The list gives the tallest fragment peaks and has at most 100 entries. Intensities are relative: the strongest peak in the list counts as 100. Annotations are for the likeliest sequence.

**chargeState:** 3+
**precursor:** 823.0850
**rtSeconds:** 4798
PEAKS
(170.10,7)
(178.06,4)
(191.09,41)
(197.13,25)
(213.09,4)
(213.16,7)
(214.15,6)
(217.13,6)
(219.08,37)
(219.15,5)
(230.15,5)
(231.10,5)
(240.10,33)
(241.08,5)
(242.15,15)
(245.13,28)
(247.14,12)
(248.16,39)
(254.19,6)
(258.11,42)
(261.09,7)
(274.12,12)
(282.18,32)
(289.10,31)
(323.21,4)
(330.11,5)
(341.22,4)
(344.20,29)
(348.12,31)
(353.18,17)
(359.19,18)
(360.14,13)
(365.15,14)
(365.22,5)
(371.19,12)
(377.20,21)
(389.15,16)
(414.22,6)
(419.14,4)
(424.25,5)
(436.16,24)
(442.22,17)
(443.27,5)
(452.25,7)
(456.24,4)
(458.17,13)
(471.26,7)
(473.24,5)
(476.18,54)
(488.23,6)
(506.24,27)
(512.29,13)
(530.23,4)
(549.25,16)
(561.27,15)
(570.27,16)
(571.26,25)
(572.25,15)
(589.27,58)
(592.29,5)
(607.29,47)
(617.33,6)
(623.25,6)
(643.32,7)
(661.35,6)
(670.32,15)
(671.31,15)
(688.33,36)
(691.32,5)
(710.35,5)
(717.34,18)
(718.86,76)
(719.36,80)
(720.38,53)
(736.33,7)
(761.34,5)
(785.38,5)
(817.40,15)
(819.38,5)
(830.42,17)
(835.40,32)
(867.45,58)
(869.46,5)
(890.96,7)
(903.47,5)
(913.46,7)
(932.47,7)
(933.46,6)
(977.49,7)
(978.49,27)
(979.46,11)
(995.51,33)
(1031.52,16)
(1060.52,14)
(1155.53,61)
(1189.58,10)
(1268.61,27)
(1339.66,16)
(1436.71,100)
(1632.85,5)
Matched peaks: 248.16 -> y2; 377.20 -> y3; 506.24 -> y4; 607.29 -> y5; 720.38 -> y6; 867.45 -> y7; 995.51 -> y8; 1155.53 -> y9; 1268.61 -> y10; 1339.66 -> y11; 670.32 -> y11²⁺; 1436.71 -> y12; 718.86 -> y12²⁺; 1632.85 -> y14; 219.08 -> b2; 348.12 -> b3; 476.18 -> b4; 589.27 -> b5; 688.33 -> b6; 835.40 -> b7; 1031.52 -> b9; 230.15 -> y2-H2O; 359.19 -> y3-H2O; 488.23 -> y4-H2O; 977.49 -> y8-H2O; 978.49 -> y8-NH3; 710.35 -> y12-NH3²⁺; 330.11 -> b3-H2O; 458.17 -> b4-H2O; 571.26 -> b5-H2O; 671.31 -> b6-NH3; 191.09 -> a2; 561.27 -> a5; 817.40 -> parent-NH3³⁺; 197.13 -> int PV; 213.09 -> int TE-H2O; 213.16 -> int IV; 214.15 -> int QI-CO; 217.13 -> int FP-CO; 219.15 -> int VF-CO; 231.10 -> int TE; 240.10 -> int EQ-H2O; 242.15 -> int QI; 245.13 -> int FP; 247.14 -> int VF; 258.11 -> int EQ; 261.09 -> int ME; 274.12 -> int IC[+57.0215]; 282.18 -> int PAI; 289.10 -> int C[+57.0215]Q; 341.22 -> int QIV; 344.20 -> int VFP; 353.18 -> int EQI-H2O; 360.14 -> int TEE; 365.22 -> int PVPA; 371.19 -> int EQI; 389.15 -> int MEQ; 436.16 -> int C[+57.0215]QF; 442.22 -> int PAIC[+57.0215]; 443.27 -> int VFPV; 549.25 -> int IC[+57.0215]QF; 570.27 -> int PAIC[+57.0215]Q; 717.34 -> int PAIC[+57.0215]QF; 719.36 -> y12²⁺ isotope
Ranking: {"SMEQIVFPVPAIC[+57.0215]QFLTEETK": 0.99}
Modified residues: carbamidomethylation on C13
Precursor error: +6.4 ppm
Matched intensity: 86%
Cleavages seen: 17 of 20
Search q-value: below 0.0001
Residues whose order the peaks leave open: S1-M2, P8-V9, T20-K21

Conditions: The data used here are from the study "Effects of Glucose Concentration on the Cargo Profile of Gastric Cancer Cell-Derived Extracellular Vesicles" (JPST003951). The sample material stems from Mus musculus. Sample conditions: strain: GAN-KP gastric cancer cells; material: extracellular vesicles from conditioned medium. Digested with trypsin. Spectra from Q Exactive.